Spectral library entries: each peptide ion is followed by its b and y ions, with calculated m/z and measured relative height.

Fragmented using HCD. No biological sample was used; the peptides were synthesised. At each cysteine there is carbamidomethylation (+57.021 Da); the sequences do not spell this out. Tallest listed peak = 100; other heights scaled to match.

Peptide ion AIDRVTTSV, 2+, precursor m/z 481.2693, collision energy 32
118.086(52.00) "y1"
185.128(17.00) "b2"
205.118(91.02) "y2"
300.155(4.00) "b3"
306.166(7.00) "y3"
328.690(2.00) "b6^2"
456.257(31.01) "b4"
555.325(17.00) "b5"
656.373(43.99) "b6"
662.383(13.00) "y6"
757.420(54.98) "b7"
777.410(100.00) "y7"
844.452(40.99) "b8"
890.494(9.00) "y8"

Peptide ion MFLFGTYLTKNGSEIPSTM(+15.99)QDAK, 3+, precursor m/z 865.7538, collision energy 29
147.113(3.00) "y1"
218.150(9.00) "y2"
279.116(54.00) "b2"
333.177(3.00) "y3"
392.200(32.01) "b3"
447.205(28.00) "y8^2"
461.235(3.00) "y4"
503.747(1.00) "y9^2"
539.269(3.00) "b4"
596.290(1.00) "b5"
608.271(3.00) "y5"
687.350(1.00) "b12^2"
697.338(2.00) "b6"
709.319(5.00) "y6"
730.866(1.00) "b13^2"
761.364(3.00) "y14^2"
795.387(2.00) "b14^2"
796.351(8.00) "y7"
811.888(3.00) "y15^2"
860.401(6.00) "b7"
868.430(2.00) "y16^2"
893.403(100.00) "y8"
949.962(3.00) "y17^2"
973.485(2.00) "b8"
1006.487(9.00) "y9"
1028.996(8.00) "y19^2"
1074.533(2.00) "b9"
1102.531(12.00) "y20^2"
1135.530(2.00) "y10"
1159.073(5.00) "y21^2"
1222.562(2.00) "y11"
1232.607(1.00) "y22^2"
1279.583(3.00) "y12"
1316.671(1.00) "b11"
1373.692(1.00) "b12"
1393.626(4.00) "y13"
1460.724(1.00) "b13"
1589.767(4.00) "b14"
1622.769(1.00) "y15"

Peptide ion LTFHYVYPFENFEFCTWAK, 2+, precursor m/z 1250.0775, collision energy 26
218.150(6.00) "y2"
404.229(8.00) "y3"
499.266(32.01) "b4"
505.277(5.00) "y4"
662.330(54.98) "b5"
665.308(9.00) "y5"
761.398(97.02) "b6"
812.376(11.00) "y6"
844.393(2.00) "b13^2"
924.461(100.00) "b7"
941.419(6.00) "y7"
1069.477(28.00) "y16^2"
1088.487(2.00) "y8"
1141.506(2.00) "b17^2"
1143.012(14.00) "y17^2"
1168.583(3.00) "b9"
1177.025(7.00) "b18^2"
1193.536(2.00) "y18^2"
1202.530(8.00) "y9"
1297.625(7.00) "b10"
1331.573(3.00) "y10"
1575.694(62.99) "y12"
1738.757(24.00) "y13"
1837.825(11.00) "y14"

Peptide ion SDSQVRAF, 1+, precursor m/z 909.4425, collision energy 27
393.224(2.00) "y3"
418.157(7.00) "b4"
492.293(2.00) "y4"
517.225(5.00) "b5"
620.352(1.00) "y5"
673.326(10.00) "b6"
707.383(100.00) "y6"
744.363(5.00) "b7"

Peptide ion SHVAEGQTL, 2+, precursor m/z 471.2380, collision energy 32
132.102(40.99) "y1"
225.098(100.00) "b2"
233.150(56.98) "y2"
291.138(3.00) "b6^2"
324.167(81.98) "b3"
395.204(37.99) "b4"
405.691(3.00) "b8^2"
524.246(50.00) "b5"
581.268(33.01) "b6"
709.326(41.99) "b7"
810.374(7.00) "b8"

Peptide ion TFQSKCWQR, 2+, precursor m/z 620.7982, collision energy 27
175.119(18.01) "y1"
249.123(30.00) "b2"
303.178(9.00) "y2"
377.182(18.01) "b3"
389.195(3.00) "y5^2"
432.711(7.00) "y6^2"
464.214(7.00) "b4"
489.257(15.00) "y3"
496.740(68.99) "y7^2"
533.742(2.00) "b8^2"
570.274(52.98) "y8^2"
592.309(5.00) "b5"
649.287(58.98) "y4"
752.340(7.00) "b6"
777.382(32.01) "y5"
864.414(100.00) "y6"
938.419(2.00) "b7"
992.473(75.00) "y7"
1066.477(5.00) "b8"
1139.542(2.00) "y8"

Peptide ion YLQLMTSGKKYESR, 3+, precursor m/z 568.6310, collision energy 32
175.119(4.00) "y1"
262.151(22.00) "y2"
277.155(25.00) "b2"
341.680(2.00) "y5^2"
391.194(4.00) "y3"
405.213(14.00) "b3"
405.727(1.00) "y6^2"
434.238(4.00) "y7^2"
477.754(12.00) "y8^2"
518.297(2.00) "b4"
528.278(28.00) "y9^2"
554.257(13.00) "y4"
593.798(50.98) "y10^2"
650.340(77.98) "y11^2"
682.352(13.00) "y5"
714.369(100.00) "y12^2"
770.911(29.00) "y13^2"
810.447(2.00) "y6"
867.468(7.00) "y7"
954.500(9.00) "y8"
1055.548(12.00) "y9"
1186.589(8.00) "y10"
1299.673(1.00) "y11"

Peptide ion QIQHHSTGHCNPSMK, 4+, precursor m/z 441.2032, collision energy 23
147.113(39.99) "y1"
231.623(20.00) "y4^2"
368.659(50.00) "y6^2"
419.182(100.00) "y11^3"
434.191(20.00) "b11^3"
462.238(100.00) "y4"
464.868(50.00) "y12^3"
507.554(39.99) "y13^3"
516.224(10.00) "y9^2"
545.249(39.99) "y14^3"
559.740(60.01) "y10^2"
576.281(30.00) "y5"
628.269(20.00) "y11^2"
736.312(30.00) "y6"

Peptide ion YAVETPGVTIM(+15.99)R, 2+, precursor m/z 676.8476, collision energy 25
175.119(1.00) "y1"
235.108(39.99) "b2"
322.154(2.00) "y2"
334.176(17.00) "b3"
395.218(11.00) "y7^2"
445.742(10.00) "y8^2"
463.219(12.00) "b4"
536.286(11.00) "y4"
559.797(7.00) "y10^2"
564.266(18.01) "b5"
635.354(1.00) "y5"
692.376(5.00) "y6"
789.429(100.00) "y7"
817.409(3.00) "b8"
890.476(29.00) "y8"
1019.519(26.00) "y9"
1118.587(9.00) "y10"
1189.625(1.00) "y11"

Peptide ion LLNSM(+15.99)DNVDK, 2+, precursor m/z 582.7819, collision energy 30
147.113(12.00) "y1"
227.175(64.99) "b2"
262.140(21.00) "y2"
341.218(10.00) "b3"
361.208(5.00) "y3"
412.676(6.00) "y7^2"
428.250(2.00) "b4"
469.698(14.00) "y8^2"
475.251(11.00) "y4"
526.240(14.00) "y9^2"
590.278(12.00) "y5"
737.313(10.00) "y6"
824.345(32.01) "y7"
903.424(1.00) "b8"
938.388(100.00) "y8"
1018.451(2.00) "b9"
1051.472(11.00) "y9"

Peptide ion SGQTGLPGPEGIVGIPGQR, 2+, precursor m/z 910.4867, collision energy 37
145.061(4.00) "b2"
175.119(6.00) "y1"
273.119(6.00) "b3"
360.199(2.00) "y3"
374.167(2.00) "b4"
431.188(6.00) "b5"
457.252(49.00) "y4"
544.273(3.00) "b6"
561.817(3.00) "y11^2"
570.336(4.00) "y5"
627.357(22.00) "y6"
638.854(8.00) "y13^2"
726.426(20.00) "y7"
839.510(4.00) "y8"
896.531(21.00) "y9"
1025.574(4.00) "y10"
1122.627(9.00) "y11"
1179.648(11.00) "y12"
1276.701(100.00) "y13"
1389.785(1.00) "y14"
1446.806(4.00) "y15"
1547.854(2.00) "y16"

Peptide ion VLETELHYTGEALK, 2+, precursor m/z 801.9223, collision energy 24
147.113(29.00) "y1"
213.160(29.00) "b2"
260.197(15.00) "y2"
331.234(21.00) "y3"
342.202(14.00) "b3"
443.250(10.00) "b4"
459.738(2.00) "y8^2"
460.277(4.00) "y4"
516.280(5.00) "y9^2"
517.298(14.00) "y5"
572.293(20.00) "b5"
580.801(6.00) "y10^2"
618.346(23.00) "y6"
631.325(56.98) "y11^2"
636.809(12.00) "b11^2"
672.328(12.00) "b12^2"
685.377(15.00) "b6"
695.846(100.00) "y12^2"
728.870(2.00) "b13^2"
752.388(47.00) "y13^2"
781.409(50.98) "y7"
822.436(29.00) "b7"
918.468(77.00) "y8"
985.499(16.00) "b8"
1031.552(42.99) "y9"
1086.547(9.00) "b9"
1143.568(2.00) "b10"
1160.595(18.99) "y10"
1261.642(28.00) "y11"
1272.611(18.99) "b11"
1343.648(29.00) "b12"
1390.685(31.01) "y12"
1456.732(26.00) "b13"
1503.769(2.00) "y13"